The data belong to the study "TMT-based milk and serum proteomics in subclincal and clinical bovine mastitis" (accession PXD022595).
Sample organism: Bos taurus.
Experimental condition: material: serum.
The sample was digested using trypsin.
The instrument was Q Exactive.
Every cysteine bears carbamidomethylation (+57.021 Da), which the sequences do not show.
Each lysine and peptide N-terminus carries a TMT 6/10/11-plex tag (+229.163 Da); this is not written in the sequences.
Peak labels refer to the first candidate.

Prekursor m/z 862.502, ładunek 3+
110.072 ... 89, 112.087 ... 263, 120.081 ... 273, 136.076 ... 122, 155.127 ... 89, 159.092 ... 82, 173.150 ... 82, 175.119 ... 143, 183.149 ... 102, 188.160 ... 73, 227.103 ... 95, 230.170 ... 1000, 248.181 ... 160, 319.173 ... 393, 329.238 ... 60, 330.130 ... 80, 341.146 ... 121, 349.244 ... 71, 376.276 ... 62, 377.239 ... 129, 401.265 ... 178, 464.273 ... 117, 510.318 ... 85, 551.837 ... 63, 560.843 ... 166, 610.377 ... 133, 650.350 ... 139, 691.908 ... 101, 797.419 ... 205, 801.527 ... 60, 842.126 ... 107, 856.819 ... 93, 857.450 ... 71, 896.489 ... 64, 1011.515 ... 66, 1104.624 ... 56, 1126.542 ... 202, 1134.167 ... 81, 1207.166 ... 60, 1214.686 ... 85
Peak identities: 112.09 = imm. R-NH3, 120.08 = imm. F, 136.08 = imm. Y, 175.12 = y1+, 230.17 = tag ion, 319.17 = y3+, 329.24 = b1+, 401.27 = b3++, 510.32 = b5++, 551.84 = b6-H2O++, 560.84 = b6++, 610.38 = b7++, 691.91 = b8++, 801.53 = b3+, 856.82 = parent-NH3+++, 1104.62 = y8+, 1134.17 = b14++
Call: VKDFATVYVEAIKDSGR, 0.99
Modified residues: only the fixed ones; Elemental formula: C109[13C]12H196N25[15N]3O33; Matched intensity: 58%; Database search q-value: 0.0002; Protein: Apolipoprotein A-I (APOA1, P15497); Observed mass: 2584.484 Da; Order not fixed by the main ion series: K2-D3, F4-A5, E10-D14, S15-G16